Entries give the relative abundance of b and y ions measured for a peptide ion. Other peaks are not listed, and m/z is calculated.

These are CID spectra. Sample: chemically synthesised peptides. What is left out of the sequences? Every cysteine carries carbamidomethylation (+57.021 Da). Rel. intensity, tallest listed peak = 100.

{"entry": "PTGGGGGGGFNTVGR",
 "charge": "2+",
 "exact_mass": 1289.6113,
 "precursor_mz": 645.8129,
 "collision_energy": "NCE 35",
 "moz": [199.1077, 232.1404, 256.1292, 313.1506, 331.2088, 370.1721, 375.6983, 404.2090, 427.1936, 432.2565, 432.7198, 461.2305, 484.2150, 489.7412, 518.2520, 541.2365, 546.2994, 546.7627, 597.2865, 598.2579, 693.3679, 745.3264, 750.3893, 807.4108, 859.3693, 864.4323, 921.4537, 960.4170, 978.4752, 1035.4966, 1059.4854, 1092.5181, 1116.5068, 1193.5658],
 "intensity": [3, 30, 14, 10, 21, 11, 1, 4, 11, 39, 12, 4, 7, 5, 23, 9, 49, 16, 10, 12, 28, 10, 43, 65, 23, 78, 83, 6, 79, 100, 17, 15, 9, 3],
 "annotation": ["b2+", "y2+", "b3+", "b4+", "y3+", "b5+", "y7++", "y8++", "b6+", "y4+", "y9++", "y10++", "b7+", "y11++", "y12++", "b8+", "y5+", "y13++", "y14++", "b9+", "y6+", "b10+", "y7+", "y8+", "b11+", "y9+", "y10+", "b12+", "y11+", "y12+", "b13+", "y13+", "b14+", "y14+"]}

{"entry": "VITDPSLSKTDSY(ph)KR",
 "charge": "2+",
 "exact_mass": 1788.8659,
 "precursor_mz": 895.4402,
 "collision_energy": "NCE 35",
 "moz": [589.2843, 632.8003, 633.2756, 681.3267, 726.4033, 738.8401, 748.3026, 789.3640, 813.4352, 845.9060, 849.3502, 977.4452, 1064.4772, 1157.6049, 1177.5613, 1264.5933, 1361.6461, 1615.7615],
 "intensity": [1, 19, 11, 100, 2, 3, 3, 10, 2, 2, 7, 2, 7, 6, 2, 2, 7, 3],
 "annotation": ["y9++", "y10++", "y4+", "y11++", "b7+", "y12++", "y5+", "y13++", "b8+", "y14++", "y6+", "y7+", "y8+", "b11+", "y9+", "y10+", "y11+", "b14+"]}

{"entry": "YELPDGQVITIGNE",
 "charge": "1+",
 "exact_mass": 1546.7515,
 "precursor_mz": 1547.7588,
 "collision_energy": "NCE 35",
 "moz": [618.2770, 646.3406, 675.2985, 745.4091, 803.3570, 902.4254, 930.4891, 1015.5095, 1116.5571, 1142.5688, 1229.6412, 1255.6528, 1286.6627, 1400.7056],
 "intensity": [1, 1, 3, 2, 6, 20, 5, 45, 32, 34, 100, 24, 9, 14],
 "annotation": ["b5+", "y6+", "b6+", "y7+", "b7+", "b8+", "y9+", "b9+", "b10+", "y11+", "b11+", "y12+", "b12+", "b13+"]}

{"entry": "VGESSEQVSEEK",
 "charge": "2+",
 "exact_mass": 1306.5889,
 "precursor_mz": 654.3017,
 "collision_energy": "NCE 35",
 "moz": [276.1554, 286.1397, 373.1718, 405.1980, 424.7034, 460.2038, 468.2195, 492.2300, 511.7355, 576.2568, 589.2464, 591.2985, 604.7675, 717.3050, 719.3570, 816.3734, 848.3996, 903.4054, 935.4316, 1022.4637, 1032.4480, 1151.5062, 1161.4906, 1208.5277],
 "intensity": [16, 8, 8, 15, 2, 2, 5, 100, 1, 15, 12, 43, 50, 14, 24, 38, 27, 10, 39, 50, 16, 8, 8, 12],
 "annotation": ["y2+", "b3+", "b4+", "y3+", "y7++", "b5+", "y8++", "y4+", "y9++", "y10++", "b6+", "y5+", "y11++", "b7+", "y6+", "b8+", "y7+", "b9+", "y8+", "y9+", "b10+", "y10+", "b11+", "y11+"]}

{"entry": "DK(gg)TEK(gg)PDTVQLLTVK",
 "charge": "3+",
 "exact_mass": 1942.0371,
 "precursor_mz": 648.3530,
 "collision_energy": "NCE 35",
 "moz": [230.1135, 230.6601, 246.1812, 287.2021, 294.6348, 347.2289, 351.2314, 358.1721, 400.7657, 415.7038, 451.2895, 459.2198, 460.3130, 464.2302, 508.8029, 521.7437, 557.3293, 572.2675, 573.3970, 588.2624, 621.8017, 678.3983, 685.8309, 701.4556, 742.3730, 793.4434, 798.9150, 800.5240, 830.4003, 849.4388, 898.9731, 901.5717, 914.5124, 927.4531, 1016.5986, 1042.4800, 1113.6514, 1143.5277, 1242.5961],
 "intensity": [3, 3, 4, 3, 3, 17, 2, 18, 5, 11, 6, 18, 19, 12, 9, 23, 100, 30, 35, 26, 37, 45, 37, 57, 27, 53, 20, 31, 46, 55, 24, 29, 21, 4, 5, 6, 22, 2, 2],
 "annotation": ["b3++", "y4++", "y2+", "y5++", "b4++", "y3+", "y6++", "b2+", "y7++", "b5++", "y8++", "b3+", "y4+", "b6++", "y9++", "b7++", "y10++", "b8++", "y5+", "b4+", "b9++", "y11++", "b10++", "y6+", "b11++", "y13++", "b12++", "y7+", "b5+", "b13++", "b14++", "y8+", "y14++", "b6+", "y9+", "b7+", "y10+", "b8+", "b9+"]}

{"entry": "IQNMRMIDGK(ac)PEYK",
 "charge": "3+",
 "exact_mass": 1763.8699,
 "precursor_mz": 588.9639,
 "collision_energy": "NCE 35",
 "moz": [242.1499, 310.1761, 322.1709, 353.6921, 356.1928, 382.2029, 387.6911, 439.2187, 444.2331, 487.2333, 496.2584, 501.7466, 530.2573, 536.2715, 561.7786, 615.3101, 639.8292, 643.3344, 705.3494, 706.3770, 728.3578, 762.3709, 763.3985, 774.3749, 809.8895, 826.4001, 878.4254, 887.4590, 991.5095, 1002.4860],
 "intensity": [9, 4, 1, 2, 2, 2, 4, 3, 7, 2, 1, 8, 7, 12, 2, 7, 5, 1, 7, 2, 3, 100, 15, 7, 2, 18, 20, 2, 1, 1],
 "annotation": ["b2+", "y2+", "b5++", "y5++", "b3+", "y6++", "b6++", "y3+", "b7++", "b4+", "y8++", "b8++", "b9++", "y4+", "y9++", "b10++", "y10++", "b5+", "y11++", "y5+", "b12++", "y12++", "y6+", "b6+", "b13++", "y13++", "y7+", "b7+", "y8+", "b8+"]}

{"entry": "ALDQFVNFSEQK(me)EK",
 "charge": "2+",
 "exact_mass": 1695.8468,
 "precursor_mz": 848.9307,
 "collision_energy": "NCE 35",
 "moz": [276.1554, 300.1554, 418.2660, 428.2140, 455.2375, 512.2589, 546.3246, 561.7931, 575.2824, 635.3273, 674.3508, 675.3672, 699.3566, 711.3566, 756.8701, 762.3992, 788.3937, 813.4121, 909.4677, 935.4622, 1022.4942, 1023.5106, 1122.5790, 1151.5367, 1269.6473, 1279.5953, 1397.7059, 1421.7059, 1512.7329, 1550.7485],
 "intensity": [3, 5, 9, 6, 3, 4, 21, 8, 18, 32, 14, 18, 78, 3, 67, 42, 7, 11, 30, 12, 4, 100, 56, 7, 34, 6, 5, 2, 7, 14],
 "annotation": ["y2+", "b3+", "y3+", "b4+", "y7++", "y8++", "y4+", "y9++", "b5+", "y10++", "b6+", "y5+", "y11++", "b12++", "y12++", "y6+", "b7+", "y13++", "y7+", "b8+", "b9+", "y8+", "y9+", "b10+", "y10+", "b11+", "y11+", "b12+", "y12+", "b13+"]}